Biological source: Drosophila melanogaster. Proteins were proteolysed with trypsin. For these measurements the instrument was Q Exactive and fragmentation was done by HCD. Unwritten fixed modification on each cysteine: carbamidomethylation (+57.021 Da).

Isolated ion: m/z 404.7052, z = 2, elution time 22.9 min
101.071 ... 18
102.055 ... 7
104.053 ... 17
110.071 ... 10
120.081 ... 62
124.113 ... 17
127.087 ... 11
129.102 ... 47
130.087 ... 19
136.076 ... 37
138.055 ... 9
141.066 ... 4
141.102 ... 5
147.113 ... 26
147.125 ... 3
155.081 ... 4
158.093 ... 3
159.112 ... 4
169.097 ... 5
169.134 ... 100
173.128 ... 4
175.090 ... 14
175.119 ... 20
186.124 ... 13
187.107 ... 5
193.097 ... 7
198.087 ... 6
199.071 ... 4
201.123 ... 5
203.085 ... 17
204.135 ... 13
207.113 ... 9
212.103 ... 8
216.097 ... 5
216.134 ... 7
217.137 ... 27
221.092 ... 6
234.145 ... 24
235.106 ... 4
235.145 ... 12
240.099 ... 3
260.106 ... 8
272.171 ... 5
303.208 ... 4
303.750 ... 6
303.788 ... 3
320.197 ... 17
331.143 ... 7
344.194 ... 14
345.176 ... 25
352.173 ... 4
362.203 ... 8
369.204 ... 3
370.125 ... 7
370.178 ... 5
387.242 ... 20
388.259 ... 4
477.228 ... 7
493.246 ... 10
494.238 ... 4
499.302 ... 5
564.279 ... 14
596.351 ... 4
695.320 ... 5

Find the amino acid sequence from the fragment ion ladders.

The precursor's neutral mass is 807.396 Da, given m/z 404.7052 and charge 2+.

y ions, from the C-terminus, starting at water plus a proton (19.018):
y1 147.113: +128.095 = K
y2 234.145: +87.032 = S
y3 362.203: +128.058 = Q
y4 493.246: +131.043 = M
y5 564.279: +71.033 = A
y6 695.320: +131.041 = M
From the last y ion to the intact peptide (MH+): 113.08 = L/I

Peptide matched to the spectrum: LMAMQSK, computed mass 807.398 Da. The steps do not tell L from I, so the letters chosen there are not shown by the ladders.

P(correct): 99%
Interpreted peaks: 101.071 -> immonium Q, 104.053 -> immonium M, 129.102 -> y1-H2O, 130.087 -> y1-NH3, 147.113 -> y1, 216.134 -> y2-H2O, 217.137 -> a2, 234.145 -> y2, 331.143 -> internal AMQ, 344.194 -> y3-H2O, 345.176 -> y3-NH3, 362.203 -> y3, 493.246 -> y4, 564.279 -> y5, 695.320 -> y6